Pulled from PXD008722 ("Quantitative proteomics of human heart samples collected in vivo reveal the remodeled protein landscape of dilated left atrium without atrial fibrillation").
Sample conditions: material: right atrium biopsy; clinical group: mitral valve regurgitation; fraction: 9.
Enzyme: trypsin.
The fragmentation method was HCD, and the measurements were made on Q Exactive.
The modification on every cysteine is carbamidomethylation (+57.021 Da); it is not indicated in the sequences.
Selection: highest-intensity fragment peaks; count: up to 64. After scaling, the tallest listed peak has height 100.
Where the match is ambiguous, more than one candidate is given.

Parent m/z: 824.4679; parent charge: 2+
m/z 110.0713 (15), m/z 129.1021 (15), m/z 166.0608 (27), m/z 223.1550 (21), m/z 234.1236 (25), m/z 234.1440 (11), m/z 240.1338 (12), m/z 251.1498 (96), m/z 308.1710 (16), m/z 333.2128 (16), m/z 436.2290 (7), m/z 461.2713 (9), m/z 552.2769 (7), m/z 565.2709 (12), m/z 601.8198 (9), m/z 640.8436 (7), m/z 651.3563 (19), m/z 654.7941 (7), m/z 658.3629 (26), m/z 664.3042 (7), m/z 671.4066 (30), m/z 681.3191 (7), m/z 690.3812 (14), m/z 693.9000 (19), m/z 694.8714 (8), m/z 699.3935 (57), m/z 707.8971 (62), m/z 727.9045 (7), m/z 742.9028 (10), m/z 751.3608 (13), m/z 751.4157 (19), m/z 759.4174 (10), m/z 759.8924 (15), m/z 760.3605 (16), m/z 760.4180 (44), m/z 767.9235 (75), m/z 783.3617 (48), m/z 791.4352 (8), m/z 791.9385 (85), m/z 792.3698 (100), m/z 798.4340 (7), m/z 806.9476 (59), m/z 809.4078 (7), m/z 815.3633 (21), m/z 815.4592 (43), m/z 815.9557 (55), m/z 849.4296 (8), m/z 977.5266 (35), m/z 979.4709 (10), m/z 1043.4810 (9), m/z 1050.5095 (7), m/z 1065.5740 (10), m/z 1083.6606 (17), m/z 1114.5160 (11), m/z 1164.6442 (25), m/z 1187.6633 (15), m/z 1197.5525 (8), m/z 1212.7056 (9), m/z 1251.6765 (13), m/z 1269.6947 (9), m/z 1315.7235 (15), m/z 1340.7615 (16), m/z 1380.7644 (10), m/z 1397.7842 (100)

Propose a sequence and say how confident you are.
- LHGGAEQRKPLQVSK, probability 0.99

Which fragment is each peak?
234.1440: y2
333.2128: y3
461.2713: y4
671.4066: y6
1083.6606: y9
1212.7056: y10
1340.7615: y12
1397.7842: y13
699.3935: y13²⁺
767.9235: y14²⁺
251.1498: b2
308.1710: b3
436.2290: b5
565.2709: b6
849.4296: b8
977.5266: b9
1187.6633: b11
1315.7235: b12
658.3629: b12²⁺
707.8971: b13²⁺
751.4157: b14²⁺
129.1021: y1-H2O
1380.7644: y13-NH3
759.4174: y14-NH3²⁺
742.9028: b14-NH3²⁺
223.1550: a2
815.4592: precursor-H2O²⁺
815.9557: precursor-NH3²⁺
110.0713: imm H
Probable second peptide in the scan: EKEM(ox)ASM(ox)KEEFTR (2+, m/z 824.37): y4 552.2769, y5 681.3191, y6 809.4078, y8 1043.4810, y9 1114.5160